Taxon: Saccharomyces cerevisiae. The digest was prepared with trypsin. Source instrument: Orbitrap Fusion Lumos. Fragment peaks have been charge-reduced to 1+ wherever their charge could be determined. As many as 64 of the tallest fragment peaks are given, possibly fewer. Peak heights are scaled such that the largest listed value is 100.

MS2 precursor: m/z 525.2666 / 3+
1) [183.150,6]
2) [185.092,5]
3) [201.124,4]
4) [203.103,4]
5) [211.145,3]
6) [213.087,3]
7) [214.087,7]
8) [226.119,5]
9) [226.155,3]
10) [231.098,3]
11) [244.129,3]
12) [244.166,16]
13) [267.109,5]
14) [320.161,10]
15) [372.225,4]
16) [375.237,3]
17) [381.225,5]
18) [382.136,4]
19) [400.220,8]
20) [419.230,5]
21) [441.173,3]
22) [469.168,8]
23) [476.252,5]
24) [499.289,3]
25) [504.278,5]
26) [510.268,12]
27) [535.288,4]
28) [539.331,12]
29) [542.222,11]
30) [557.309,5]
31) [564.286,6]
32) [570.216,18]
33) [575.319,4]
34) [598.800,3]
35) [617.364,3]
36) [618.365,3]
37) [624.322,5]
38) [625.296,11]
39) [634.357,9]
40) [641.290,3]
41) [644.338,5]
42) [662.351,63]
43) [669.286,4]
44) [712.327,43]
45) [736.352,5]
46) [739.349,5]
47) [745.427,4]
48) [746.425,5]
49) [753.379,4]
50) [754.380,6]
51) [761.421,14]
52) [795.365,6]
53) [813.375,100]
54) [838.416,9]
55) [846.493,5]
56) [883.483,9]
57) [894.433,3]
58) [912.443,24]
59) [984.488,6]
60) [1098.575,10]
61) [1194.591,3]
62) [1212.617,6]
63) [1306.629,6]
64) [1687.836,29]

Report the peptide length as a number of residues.
Number of residues: 14.

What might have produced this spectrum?
DKGVYVVTSDEHPK
Confidence in the match: high, 99%
Could also be: nothing close

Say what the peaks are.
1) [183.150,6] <?>
2) [185.092,5] <?>
3) [201.124,4] <int(VT)>
4) [203.103,4] <?>
5) [211.145,3] <?>
6) [213.087,3] <?>
7) [214.087,7] <?>
8) [226.119,5] <b(2)-H2O>
9) [226.155,3] <y(2)-H2O>
10) [231.098,3] <?>
11) [244.129,3] <b(2)>
12) [244.166,16] <y(2)>
13) [267.109,5] <int(EH)>
14) [320.161,10] <int(GVY)>
15) [372.225,4] <a(4)>
16) [375.237,3] <?>
17) [381.225,5] <y(3)>
18) [382.136,4] <int(DEH)>
19) [400.220,8] <b(4)>
20) [419.230,5] <int(GVYV)>
21) [441.173,3] <?>
22) [469.168,8] <int(SDEH)>
23) [476.252,5] <?>
24) [499.289,3] <?>
25) [504.278,5] <?>
26) [510.268,12] <y(4)>
27) [535.288,4] <?>
28) [539.331,12] <?>
29) [542.222,11] <?>
30) [557.309,5] <?>
31) [564.286,6] <?>
32) [570.216,18] <?>
33) [575.319,4] <?>
34) [598.800,3] <?>
35) [617.364,3] <?>
36) [618.365,3] <?>
37) [624.322,5] <?>
38) [625.296,11] <y(5)>
39) [634.357,9] <a(6)>
40) [641.290,3] <?>
41) [644.338,5] <b(6)-H2O>
42) [662.351,63] <b(6)>
43) [669.286,4] <?>
44) [712.327,43] <y(6)>
45) [736.352,5] <?>
46) [739.349,5] <?>
47) [745.427,4] <?>
48) [746.425,5] <?>
49) [753.379,4] <?>
50) [754.380,6] <?>
51) [761.421,14] <b(7)>
52) [795.365,6] <y(7)-H2O>
53) [813.375,100] <y(7)>
54) [838.416,9] <?>
55) [846.493,5] <?>
56) [883.483,9] <?>
57) [894.433,3] <y(8)-H2O>
58) [912.443,24] <y(8)>
59) [984.488,6] <?>
60) [1098.575,10] <?>
61) [1194.591,3] <?>
62) [1212.617,6] <?>
63) [1306.629,6] <?>
64) [1687.836,29] <?>

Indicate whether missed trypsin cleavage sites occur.
1 in total, after K2.

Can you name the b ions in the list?
b2, b4, b6 and b7.

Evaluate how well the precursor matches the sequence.
From the calculated m/z, 525.2667, an error of -0.3 ppm follows.

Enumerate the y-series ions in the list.
y2, y3, y4, y5, y6, y7 and y8.